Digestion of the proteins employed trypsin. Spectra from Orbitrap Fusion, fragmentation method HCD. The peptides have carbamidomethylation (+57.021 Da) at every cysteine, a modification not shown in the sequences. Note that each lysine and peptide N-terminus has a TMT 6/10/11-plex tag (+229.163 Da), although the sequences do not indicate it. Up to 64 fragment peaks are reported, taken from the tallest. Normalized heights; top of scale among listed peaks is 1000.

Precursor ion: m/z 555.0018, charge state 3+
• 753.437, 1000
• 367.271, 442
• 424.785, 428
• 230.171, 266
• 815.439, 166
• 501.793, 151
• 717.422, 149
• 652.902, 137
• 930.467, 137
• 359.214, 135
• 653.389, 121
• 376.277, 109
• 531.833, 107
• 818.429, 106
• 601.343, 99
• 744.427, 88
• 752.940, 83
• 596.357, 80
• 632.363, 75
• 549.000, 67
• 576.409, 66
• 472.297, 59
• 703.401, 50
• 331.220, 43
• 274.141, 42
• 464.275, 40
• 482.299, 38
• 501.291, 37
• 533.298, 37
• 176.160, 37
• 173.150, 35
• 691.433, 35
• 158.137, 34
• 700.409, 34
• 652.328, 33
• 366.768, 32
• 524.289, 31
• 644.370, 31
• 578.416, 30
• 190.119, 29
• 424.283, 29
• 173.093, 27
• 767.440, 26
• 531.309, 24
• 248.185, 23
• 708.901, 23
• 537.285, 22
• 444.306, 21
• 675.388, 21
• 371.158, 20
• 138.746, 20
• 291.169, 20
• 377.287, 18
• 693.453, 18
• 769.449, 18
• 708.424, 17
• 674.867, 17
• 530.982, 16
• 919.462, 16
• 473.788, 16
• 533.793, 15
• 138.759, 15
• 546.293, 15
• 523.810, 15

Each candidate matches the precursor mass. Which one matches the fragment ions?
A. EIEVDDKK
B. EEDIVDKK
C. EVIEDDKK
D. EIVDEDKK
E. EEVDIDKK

Option A, EIEVDDKK. The b and y ion matches total 14 for A, 8 for B, 10 for C, 10 for D and 8 for E.

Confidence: secure
Assigned peaks: 376.277: y1, 367.271: y2(2+), 424.785: y3(2+), 482.299: y4(2+), 531.833: y5(2+), 596.357: y6(2+), 652.902: y7(2+), 359.214: b1, 472.297: b2, 601.343: b3, 700.409: b4, 815.439: b5, 930.467: b6, 644.370: b7(2+), 473.788: y4-NH3(2+), 331.220: a1, 444.306: a2, 549.000: parent-H2O(3+), 230.171: intact tag